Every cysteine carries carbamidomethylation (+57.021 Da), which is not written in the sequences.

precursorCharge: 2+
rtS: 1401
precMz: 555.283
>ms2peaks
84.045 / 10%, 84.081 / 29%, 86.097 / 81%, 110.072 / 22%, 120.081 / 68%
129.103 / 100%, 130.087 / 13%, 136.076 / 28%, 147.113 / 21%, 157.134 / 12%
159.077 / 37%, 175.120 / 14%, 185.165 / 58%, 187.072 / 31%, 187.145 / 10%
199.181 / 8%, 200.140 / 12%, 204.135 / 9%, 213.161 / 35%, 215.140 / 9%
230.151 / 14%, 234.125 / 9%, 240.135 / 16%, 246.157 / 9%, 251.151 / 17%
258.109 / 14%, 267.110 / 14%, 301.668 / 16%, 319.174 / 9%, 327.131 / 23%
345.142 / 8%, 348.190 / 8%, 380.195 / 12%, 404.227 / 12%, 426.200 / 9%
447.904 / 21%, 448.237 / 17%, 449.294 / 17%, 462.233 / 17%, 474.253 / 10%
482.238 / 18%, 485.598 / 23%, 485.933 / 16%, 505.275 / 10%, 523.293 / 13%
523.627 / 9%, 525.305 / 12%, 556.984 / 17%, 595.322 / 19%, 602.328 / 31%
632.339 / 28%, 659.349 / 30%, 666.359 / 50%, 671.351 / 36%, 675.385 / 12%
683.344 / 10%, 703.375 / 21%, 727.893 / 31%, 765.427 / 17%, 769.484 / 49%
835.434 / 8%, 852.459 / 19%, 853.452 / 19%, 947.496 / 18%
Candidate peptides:
1. DAASVAIYGSR (0.99)
Molecular formula: C47H76N14O17; Calculated monoisotopic mass: 1108.5513 Da; Share of listed intensity explained: 28%; Stretches of unproven order: D1-A2, G9-S10
Annotated peaks:
y1 175.120
y3 319.174
y4 482.238
y5 595.322
y6 666.359
y7 765.427
y8 852.459
b2 187.072
b3 258.109
b4 345.142
y8-NH3 835.434
b4-H2O 327.131
b5-H2O 426.200
a2 159.077
L/I immonium 86.097
Y immonium 136.076

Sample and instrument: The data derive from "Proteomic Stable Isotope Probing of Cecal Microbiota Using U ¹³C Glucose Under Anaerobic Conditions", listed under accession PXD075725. Sample details: organism: mouse cecal microbiota; treatment: 100% U-13C glucose labelling; medium: deoxygenated M9 medium with 0.3 g/L sodium thioglycolate; setting: anaerobic incubation. The digesting enzyme was trypsin. Instrument used: Orbitrap Fusion Lumos. Fragmentation used: HCD.